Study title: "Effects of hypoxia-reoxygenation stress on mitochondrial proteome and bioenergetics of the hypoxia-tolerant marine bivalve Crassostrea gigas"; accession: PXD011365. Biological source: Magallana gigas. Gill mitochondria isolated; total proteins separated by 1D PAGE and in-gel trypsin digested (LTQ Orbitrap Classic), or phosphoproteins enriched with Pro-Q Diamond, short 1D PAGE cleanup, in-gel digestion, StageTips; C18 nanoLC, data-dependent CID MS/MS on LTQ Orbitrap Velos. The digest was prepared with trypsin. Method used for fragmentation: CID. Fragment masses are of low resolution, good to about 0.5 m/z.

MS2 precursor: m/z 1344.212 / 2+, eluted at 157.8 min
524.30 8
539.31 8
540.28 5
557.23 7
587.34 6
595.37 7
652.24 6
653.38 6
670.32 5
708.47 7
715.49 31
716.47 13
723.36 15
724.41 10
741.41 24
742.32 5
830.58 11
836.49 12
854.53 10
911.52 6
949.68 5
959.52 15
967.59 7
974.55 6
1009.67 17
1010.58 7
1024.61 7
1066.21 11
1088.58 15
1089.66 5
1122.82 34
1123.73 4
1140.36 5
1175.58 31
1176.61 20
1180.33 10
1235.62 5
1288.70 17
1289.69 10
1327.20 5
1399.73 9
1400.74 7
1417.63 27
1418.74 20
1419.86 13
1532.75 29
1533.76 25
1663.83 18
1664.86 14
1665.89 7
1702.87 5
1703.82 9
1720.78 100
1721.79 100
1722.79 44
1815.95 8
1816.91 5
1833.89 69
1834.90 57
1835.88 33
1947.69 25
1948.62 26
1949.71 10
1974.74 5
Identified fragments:
y5+	587.34
y6+ +K	715.49
y7+ +D	830.58
y8+ +E	959.52
y9+ +E	1088.58
y10+ +S	1175.58
y11+ +L	1288.70
y12+ +E	1417.63
y13+ +D	1532.75
y14+ +M	1663.83
y15+ +G	1720.78
y16+ +L	1833.89
y18++ +AI	1009.67
y19++ +I	1066.21
y20++ +I	1122.82
y21++ +D	1180.33
b5+	557.23
b6+ +I	670.32
b7+ +A	741.41
b8+ +I	854.53
b9+ +L	967.59
b10+ +G	1024.61
b13+ +MDE	1399.73
y15-H2O+	1702.87
y15-NH3+	1703.82
y16-H2O+	1815.95
b5-H2O+	539.31
b6-H2O+	652.24
b7-H2O+	723.36
b8-H2O+	836.49
b9-H2O+	949.68
y6+ isotope	716.47
b7+ isotope	742.32
y9+ isotope	1089.66
y10+ isotope	1176.61
y11+ isotope	1289.69
y12+ isotope	1418.74
y13+ isotope	1533.76
y14+ isotope	1664.86
y15+ isotope	1721.79
y16+ isotope	1834.90
Top hit: SLQDIIAILGMDELSEEDKLTVVR
Assignment confidence: secure, 99%
Modified residues: none | Monoisotopic mass: 2686.4099 Da | Matched intensity: 77% | Bonds covered: 17 of 23 | Observed mass: 2686.409 Da | Order not fixed by the main ion series: S1-Q3, L20-R24